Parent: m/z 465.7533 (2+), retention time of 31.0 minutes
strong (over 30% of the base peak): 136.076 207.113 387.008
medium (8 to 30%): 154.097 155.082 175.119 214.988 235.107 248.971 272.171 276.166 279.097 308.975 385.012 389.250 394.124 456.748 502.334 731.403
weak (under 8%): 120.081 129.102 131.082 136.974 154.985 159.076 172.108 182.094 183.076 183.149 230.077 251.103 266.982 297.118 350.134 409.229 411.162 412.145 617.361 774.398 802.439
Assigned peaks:
| m/z | ion |
|---|---|
| 172.108 | a2 |
| 175.119 | y1 |
| 182.094 | b2-H2O |
| 183.076 | b2-NH3 |
| 276.166 | y2 |
| 297.118 | b3-NH3 |
| 389.250 | y3 |
| 411.162 | b4-H2O |
| 412.145 | b4-NH3 |
| 456.748 | precursor-H2O²⁺ |
| 502.334 | y4 |
| 617.361 | y5 |
| 731.403 | y6 |
| 802.439 | y7 |
Candidates, best first:
1. QANDILTR, probability 99%
Cleavages seen: 7 of 7
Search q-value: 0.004
Protein: TOG domain-containing protein (PTSG_11954, F2U418)
Location: 2116-2123
Species: Salpingoeca rosetta
Precursor neutral mass: 929.492 Da
Stretches of unproven order: none

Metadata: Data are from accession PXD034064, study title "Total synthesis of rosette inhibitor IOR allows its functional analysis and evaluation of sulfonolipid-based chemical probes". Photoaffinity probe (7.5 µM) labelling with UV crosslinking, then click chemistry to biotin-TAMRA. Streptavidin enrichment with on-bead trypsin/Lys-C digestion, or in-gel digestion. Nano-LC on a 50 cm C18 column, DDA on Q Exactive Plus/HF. Protein digestion was performed with trypsin.